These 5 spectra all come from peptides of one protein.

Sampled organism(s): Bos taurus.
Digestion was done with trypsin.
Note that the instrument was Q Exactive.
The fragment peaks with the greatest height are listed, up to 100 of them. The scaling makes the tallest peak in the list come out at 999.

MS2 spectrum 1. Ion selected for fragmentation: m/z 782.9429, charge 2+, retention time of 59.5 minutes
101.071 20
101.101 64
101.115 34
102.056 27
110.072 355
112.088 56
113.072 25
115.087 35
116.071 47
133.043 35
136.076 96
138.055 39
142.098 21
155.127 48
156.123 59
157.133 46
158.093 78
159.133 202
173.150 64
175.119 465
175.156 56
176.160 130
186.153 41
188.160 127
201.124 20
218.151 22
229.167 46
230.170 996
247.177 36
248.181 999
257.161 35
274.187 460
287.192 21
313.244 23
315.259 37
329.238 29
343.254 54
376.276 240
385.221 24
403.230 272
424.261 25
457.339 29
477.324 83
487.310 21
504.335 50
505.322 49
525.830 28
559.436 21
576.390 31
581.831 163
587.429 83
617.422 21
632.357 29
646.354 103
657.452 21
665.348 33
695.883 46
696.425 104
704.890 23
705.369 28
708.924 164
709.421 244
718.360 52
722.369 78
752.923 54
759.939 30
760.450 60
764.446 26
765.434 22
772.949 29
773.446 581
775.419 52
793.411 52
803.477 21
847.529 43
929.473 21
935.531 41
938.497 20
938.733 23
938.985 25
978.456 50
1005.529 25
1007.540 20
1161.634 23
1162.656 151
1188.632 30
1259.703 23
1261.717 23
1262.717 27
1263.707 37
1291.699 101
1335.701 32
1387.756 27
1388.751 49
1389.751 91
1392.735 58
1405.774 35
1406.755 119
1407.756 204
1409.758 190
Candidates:
1. (+229.16)-K(+229.16)MELSDEVR (90%)
Interpreted peaks: 175.119 is y1; 274.187 is y2; 403.230 is y3; 978.456 is y8; 587.429 is b1; 1162.656 is b6; 581.831 is b6++; 1291.699 is b7; 646.354 is b7++; 695.883 is b8++; 158.093 is y1-NH3; 257.161 is y2-NH3; 385.221 is y3-H2O; 559.436 is a1; 1263.707 is a7; 102.056 is immonium E; 112.088 is immonium R-NH3; 230.170 is whole tag

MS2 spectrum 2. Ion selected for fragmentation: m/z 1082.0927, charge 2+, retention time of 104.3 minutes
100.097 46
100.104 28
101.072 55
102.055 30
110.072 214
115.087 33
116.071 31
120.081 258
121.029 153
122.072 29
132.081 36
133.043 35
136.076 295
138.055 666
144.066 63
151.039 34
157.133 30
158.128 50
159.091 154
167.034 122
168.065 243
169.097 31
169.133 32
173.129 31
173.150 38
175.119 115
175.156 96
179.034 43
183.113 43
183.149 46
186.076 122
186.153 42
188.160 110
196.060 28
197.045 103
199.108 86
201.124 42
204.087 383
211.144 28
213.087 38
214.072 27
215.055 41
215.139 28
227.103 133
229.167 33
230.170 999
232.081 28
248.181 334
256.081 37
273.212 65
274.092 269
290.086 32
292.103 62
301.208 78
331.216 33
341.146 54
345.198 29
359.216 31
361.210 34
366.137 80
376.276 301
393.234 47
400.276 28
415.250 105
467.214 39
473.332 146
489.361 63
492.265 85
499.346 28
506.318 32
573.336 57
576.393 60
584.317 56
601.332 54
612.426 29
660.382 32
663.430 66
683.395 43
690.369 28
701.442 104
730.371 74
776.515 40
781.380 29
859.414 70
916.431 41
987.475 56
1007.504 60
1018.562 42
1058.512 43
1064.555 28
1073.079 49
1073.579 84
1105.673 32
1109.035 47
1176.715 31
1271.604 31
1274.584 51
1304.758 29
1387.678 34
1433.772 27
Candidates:
1. (+229.16)-ANWEEGAASELLSSLK(+229.16) (99%)
Interpreted peaks: 376.276 is y1; 489.361 is y2; 576.393 is y3; 663.430 is y4; 776.515 is y5; 1105.673 is y8; 1176.715 is y9; 1304.758 is y11; 301.208 is b1; 415.250 is b2; 601.332 is b3; 730.371 is b4; 859.414 is b5; 916.431 is b6; 987.475 is b7; 1058.512 is b8; 1274.584 is b10; 1387.678 is b11; 273.212 is a1; 573.336 is a3; 1073.079 is precursor-H2O++; 1073.579 is precursor-NH3++; 102.055 is immonium E; 159.091 is immonium W; 230.170 is whole tag

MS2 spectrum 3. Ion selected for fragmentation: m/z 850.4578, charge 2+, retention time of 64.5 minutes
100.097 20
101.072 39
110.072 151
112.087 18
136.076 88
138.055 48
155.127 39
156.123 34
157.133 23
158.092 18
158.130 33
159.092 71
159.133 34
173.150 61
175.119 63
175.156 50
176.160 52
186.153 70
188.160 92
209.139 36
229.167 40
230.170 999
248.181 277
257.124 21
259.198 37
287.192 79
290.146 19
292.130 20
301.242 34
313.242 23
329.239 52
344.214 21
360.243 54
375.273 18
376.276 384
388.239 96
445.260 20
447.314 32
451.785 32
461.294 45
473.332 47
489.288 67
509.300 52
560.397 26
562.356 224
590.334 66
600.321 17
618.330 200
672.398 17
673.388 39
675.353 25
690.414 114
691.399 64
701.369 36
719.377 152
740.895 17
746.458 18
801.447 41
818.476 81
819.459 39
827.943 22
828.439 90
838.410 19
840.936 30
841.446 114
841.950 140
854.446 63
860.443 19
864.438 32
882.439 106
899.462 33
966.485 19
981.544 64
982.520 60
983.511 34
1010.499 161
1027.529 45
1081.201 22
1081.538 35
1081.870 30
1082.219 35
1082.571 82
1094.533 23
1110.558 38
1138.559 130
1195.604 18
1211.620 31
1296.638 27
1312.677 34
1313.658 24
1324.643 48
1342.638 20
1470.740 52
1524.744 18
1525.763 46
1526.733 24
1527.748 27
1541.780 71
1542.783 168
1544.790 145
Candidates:
1. (+229.16)-GTTETYQQWK(+229.16) (99%)
Interpreted peaks: 376.276 is y1; 562.356 is y2; 690.414 is y3; 818.476 is y4; 981.544 is y5; 1082.571 is y6; 1211.620 is y7; 1312.677 is y8; 287.192 is b1; 388.239 is b2; 489.288 is b3; 618.330 is b4; 719.377 is b5; 882.439 is b6; 1010.499 is b7; 1138.559 is b8; 1324.643 is b9; 673.388 is y3-NH3; 801.447 is y4-NH3; 600.321 is b4-H2O; 701.369 is b5-H2O; 864.438 is b6-H2O; 259.198 is a1; 360.243 is a2; 461.294 is a3; 590.334 is a4; 854.446 is a6; 1110.558 is a8; 1296.638 is a9; 841.446 is precursor-H2O++; 841.950 is precursor-NH3++; 257.124 is int(QQ); 292.130 is int(YQ); 101.072 is immonium Q; 136.076 is immonium Y; 159.092 is immonium W; 230.170 is whole tag

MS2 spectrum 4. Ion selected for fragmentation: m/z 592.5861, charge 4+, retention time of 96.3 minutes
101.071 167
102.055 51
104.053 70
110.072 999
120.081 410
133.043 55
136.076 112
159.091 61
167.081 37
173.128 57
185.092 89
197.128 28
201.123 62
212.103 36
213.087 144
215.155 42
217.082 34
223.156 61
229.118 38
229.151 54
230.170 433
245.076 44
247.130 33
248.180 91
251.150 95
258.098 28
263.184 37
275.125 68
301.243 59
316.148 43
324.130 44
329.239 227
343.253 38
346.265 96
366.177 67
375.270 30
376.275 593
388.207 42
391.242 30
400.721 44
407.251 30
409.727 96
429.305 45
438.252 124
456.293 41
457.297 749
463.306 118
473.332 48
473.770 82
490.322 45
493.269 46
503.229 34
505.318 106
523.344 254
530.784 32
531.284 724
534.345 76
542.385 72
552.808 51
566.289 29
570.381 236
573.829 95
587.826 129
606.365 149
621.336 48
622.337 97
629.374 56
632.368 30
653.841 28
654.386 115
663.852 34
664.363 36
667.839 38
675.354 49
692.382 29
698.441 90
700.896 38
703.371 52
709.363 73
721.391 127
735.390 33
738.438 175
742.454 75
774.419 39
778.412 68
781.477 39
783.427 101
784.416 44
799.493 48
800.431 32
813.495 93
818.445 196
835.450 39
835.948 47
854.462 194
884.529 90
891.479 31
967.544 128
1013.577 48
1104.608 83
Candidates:
1. (+229.16)-VQIQTVDIHHLAEMFK(+229.16) (99%)
Interpreted peaks: 376.275 is y1; 523.344 is y2; 654.386 is y3; 783.427 is y4; 854.462 is y5; 967.544 is y6; 1104.608 is y7; 552.808 is y7++; 621.336 is y8++; 735.390 is y10++; 835.450 is y12++; 329.239 is b1; 457.297 is b2; 570.381 is b3; 698.441 is b4; 799.493 is b5; 1013.577 is b7; 632.368 is b9++; 700.896 is b10++; 781.477 is b5-H2O; 692.382 is b10-NH3++; 301.243 is a1; 429.305 is a2; 542.385 is a3; 173.128 is int(TV-CO); 201.123 is int(TV); 223.156 is int(IH-CO); 229.118 is int(DI); 247.130 is int(HH-CO); 251.150 is int(IH); 275.125 is int(HH); 316.148 is int(TVD); 366.177 is int(DIH); 388.207 is int(IHH); 101.071 is immonium Q; 102.055 is immonium E; 104.053 is immonium M; 110.072 is immonium H; 120.081 is immonium F; 230.170 is whole tag; 835.948 is y12++ isotope

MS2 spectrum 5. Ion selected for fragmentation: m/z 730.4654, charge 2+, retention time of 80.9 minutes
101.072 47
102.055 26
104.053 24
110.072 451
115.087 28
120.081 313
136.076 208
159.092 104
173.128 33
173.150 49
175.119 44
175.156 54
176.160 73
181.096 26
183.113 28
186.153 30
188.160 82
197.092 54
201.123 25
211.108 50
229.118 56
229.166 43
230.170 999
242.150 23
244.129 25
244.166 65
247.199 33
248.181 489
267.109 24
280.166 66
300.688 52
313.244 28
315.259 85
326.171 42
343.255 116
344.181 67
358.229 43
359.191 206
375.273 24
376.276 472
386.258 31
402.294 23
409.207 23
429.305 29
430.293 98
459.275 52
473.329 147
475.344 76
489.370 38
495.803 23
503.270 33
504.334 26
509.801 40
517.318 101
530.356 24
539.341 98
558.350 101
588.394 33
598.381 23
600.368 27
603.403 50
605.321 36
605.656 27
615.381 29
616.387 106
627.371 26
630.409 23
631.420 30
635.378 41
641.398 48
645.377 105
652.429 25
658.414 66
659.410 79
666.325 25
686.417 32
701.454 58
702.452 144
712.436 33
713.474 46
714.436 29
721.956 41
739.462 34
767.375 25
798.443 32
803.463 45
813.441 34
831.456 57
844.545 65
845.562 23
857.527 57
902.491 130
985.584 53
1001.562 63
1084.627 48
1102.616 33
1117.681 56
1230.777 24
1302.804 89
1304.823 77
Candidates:
1. (+229.16)-LSSVLQQVK(+229.16) (99%)
Interpreted peaks: 376.276 is y1; 475.344 is y2; 603.403 is y3; 844.545 is y5; 1117.681 is y8; 343.255 is b1; 517.318 is b3; 616.387 is b4; 857.527 is b6; 985.584 is b7; 714.436 is y4-NH3; 598.381 is b4-H2O; 315.259 is a1; 402.294 is a2; 588.394 is a4; 721.956 is precursor-NH3++; 101.072 is immonium Q; 230.170 is whole tag

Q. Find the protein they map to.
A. Apolipoprotein B (APOB, E1BNR0).